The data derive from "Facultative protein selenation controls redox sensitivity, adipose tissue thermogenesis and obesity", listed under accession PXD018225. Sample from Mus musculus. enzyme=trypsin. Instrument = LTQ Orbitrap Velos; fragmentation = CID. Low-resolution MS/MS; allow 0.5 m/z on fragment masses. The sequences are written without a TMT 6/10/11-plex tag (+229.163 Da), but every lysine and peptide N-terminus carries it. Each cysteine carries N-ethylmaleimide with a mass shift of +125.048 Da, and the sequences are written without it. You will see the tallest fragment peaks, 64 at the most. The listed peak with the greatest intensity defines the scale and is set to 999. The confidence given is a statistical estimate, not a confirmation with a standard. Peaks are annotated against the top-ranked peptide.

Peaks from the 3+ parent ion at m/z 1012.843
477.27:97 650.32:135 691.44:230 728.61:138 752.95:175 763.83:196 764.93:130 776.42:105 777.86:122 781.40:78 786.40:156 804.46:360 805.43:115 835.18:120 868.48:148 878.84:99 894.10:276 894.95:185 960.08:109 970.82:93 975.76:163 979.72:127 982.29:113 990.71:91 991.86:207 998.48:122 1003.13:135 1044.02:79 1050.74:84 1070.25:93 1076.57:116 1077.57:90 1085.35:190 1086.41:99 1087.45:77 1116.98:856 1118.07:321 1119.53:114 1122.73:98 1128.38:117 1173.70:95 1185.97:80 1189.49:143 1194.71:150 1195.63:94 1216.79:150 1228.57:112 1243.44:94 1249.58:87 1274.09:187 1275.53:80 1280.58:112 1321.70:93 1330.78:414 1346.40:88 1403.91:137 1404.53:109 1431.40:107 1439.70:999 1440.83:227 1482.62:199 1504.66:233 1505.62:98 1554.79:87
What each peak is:
- 477.27: y2 +TK
- 1504.66: y10
- 752.95: y10++
- 1116.98: y17++
- 1173.70: y18++ +L
- 1274.09: y20++ +NS
- 1330.78: y21++ +I
- 691.44: b4
- 804.46: b5 +L
- 1249.58: b9
- 1280.58: b20++
- 786.40: b5-H2O
- 805.43: b5 isotope
- 1505.62: y10 isotope
Hits:
1. FINSLPGQYPSVPSCAM(+15.99)SM(+15.99)YTK (prob. 0.90)
Bond coverage: 7 of 21
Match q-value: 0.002
Protein match: Mitochondrial brown fat uncoupling protein 1 (Ucp1, P12242)
Location: 240-261
Organism: Mus musculus
Order taken from the database: N3-S4, P6-Y9, P10-V12, P13-Y20, T21-K22